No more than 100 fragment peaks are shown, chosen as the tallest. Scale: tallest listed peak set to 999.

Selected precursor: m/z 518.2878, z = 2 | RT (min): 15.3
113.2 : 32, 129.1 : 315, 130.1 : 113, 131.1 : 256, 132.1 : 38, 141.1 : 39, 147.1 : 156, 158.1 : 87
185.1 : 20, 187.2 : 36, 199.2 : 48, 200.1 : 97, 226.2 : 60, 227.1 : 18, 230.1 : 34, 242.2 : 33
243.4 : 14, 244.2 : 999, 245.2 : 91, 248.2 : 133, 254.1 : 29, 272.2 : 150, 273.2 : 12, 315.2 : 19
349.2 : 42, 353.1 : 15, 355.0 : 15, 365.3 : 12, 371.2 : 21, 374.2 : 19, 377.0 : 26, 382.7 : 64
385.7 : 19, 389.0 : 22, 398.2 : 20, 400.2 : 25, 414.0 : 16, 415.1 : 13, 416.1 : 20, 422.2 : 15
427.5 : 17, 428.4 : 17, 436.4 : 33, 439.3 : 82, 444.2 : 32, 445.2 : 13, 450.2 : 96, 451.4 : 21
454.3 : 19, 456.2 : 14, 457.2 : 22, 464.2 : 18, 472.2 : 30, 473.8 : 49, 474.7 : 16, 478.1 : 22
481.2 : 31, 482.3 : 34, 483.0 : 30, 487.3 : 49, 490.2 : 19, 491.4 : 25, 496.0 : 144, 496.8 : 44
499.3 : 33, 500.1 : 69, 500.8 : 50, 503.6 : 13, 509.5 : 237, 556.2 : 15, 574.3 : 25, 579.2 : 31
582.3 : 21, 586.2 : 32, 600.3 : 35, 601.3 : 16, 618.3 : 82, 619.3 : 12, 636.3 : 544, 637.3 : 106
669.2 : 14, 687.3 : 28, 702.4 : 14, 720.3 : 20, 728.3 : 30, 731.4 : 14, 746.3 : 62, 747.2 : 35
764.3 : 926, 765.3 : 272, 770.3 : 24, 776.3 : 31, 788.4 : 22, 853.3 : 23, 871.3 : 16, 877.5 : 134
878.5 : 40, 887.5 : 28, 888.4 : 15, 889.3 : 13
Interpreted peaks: y1+ at 147.1; y2+ at 248.2; y3+ at 349.2; y4+ at 450.2; y5+ at 579.2; y6+ at 636.3; y7+ at 764.3; y7++ at 382.7; y8+ at 877.5; b2+ at 272.2; b3+ at 400.2; b4+ at 457.2; b5+ at 586.2; b6+ at 687.3; b7+ at 788.4; y1-H2O+ at 129.1; y2-H2O+ at 230.1; y6-H2O+ at 618.3; y7-H2O+ at 746.3; b2-H2O+ at 254.1; a1+ at 131.1; a2+ at 244.2; y8++ or b4-H2O+ at 439.3; p-H2O++ at 509.5; y4+ M+1 at 451.4; y6+ M+1 at 637.3; y7-H2O+ M+1 at 747.2; y7+ M+1 at 765.3; y8+ M+1 at 878.5
Match: [+57.0215]-TLKGETTTK
Probability correct: 80%
Precursor neutral mass: 1034.561 Da

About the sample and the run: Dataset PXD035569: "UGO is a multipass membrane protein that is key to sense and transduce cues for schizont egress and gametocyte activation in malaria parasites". Taxonomy: Plasmodium berghei ANKA. The study examines how the guanylyl cyclase GCα is regulated in Plasmodium berghei, identifying membrane cofactors UGO and SLF needed for schizont egress and gametocyte stimulation. Co-immunoprecipitations from purified gametocytes were analysed by mass spectrometry to find GCα interaction partners. Sample details: strain: ANKA; material: purified gametocytes; extract: co-immunoprecipitation, on-bead trypsin digest. The proteins underwent trypsin digestion. Instrument used: Orbitrap Fusion Lumos. Fragment masses are of low resolution, good to about 0.5 m/z.